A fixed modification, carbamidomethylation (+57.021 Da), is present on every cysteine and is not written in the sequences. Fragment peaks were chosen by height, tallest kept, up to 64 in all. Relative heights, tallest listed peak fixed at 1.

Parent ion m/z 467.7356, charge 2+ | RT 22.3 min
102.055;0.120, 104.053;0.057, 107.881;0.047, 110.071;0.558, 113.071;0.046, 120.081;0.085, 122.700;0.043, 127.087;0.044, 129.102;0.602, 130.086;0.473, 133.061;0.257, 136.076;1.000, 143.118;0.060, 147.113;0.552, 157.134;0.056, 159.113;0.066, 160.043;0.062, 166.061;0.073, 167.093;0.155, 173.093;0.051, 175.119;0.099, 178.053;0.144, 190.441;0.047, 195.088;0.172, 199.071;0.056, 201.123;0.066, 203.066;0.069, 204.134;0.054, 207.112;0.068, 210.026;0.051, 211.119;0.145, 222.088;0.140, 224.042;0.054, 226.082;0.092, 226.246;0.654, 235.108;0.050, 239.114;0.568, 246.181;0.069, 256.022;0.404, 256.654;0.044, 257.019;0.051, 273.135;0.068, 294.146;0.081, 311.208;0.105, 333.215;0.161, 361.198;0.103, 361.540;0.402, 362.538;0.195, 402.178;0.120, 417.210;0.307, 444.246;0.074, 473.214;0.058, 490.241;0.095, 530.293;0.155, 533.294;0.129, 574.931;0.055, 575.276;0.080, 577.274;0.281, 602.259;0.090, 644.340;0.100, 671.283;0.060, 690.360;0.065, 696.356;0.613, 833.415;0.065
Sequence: THYAESVK
Match confidence: very strong, 99%
Mods: none
Formula: C41H63N11O14
Monoisotopic mass: 933.4556 Da
Matched intensity: 54%
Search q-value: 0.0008
Measured neutral mass: 933.457 Da
Peptide ends: one end was not made by the enzyme
Peaks accounted for: 102.06 is Imm-E; 110.07 is Imm-H; 129.10 is y1-H2O; 130.09 is y1-NH3; 136.08 is Imm-Y; 147.11 is y1; 207.11 is internal YA-CO; 211.12 is a2; 235.11 is internal YA; 239.11 is b2; 246.18 is y2; 333.22 is y3; 402.18 is b3; 417.21 is y7++; 444.25 is y4-H2O; 473.21 is b4; 533.29 is y5; 602.26 is b5; 671.28 is b6-H2O; 696.36 is y6; 833.42 is y7

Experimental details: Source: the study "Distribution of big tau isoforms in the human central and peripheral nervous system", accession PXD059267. Derived from Homo sapiens. The digestion used trypsin. Setup: Orbitrap Exploris 480, HCD.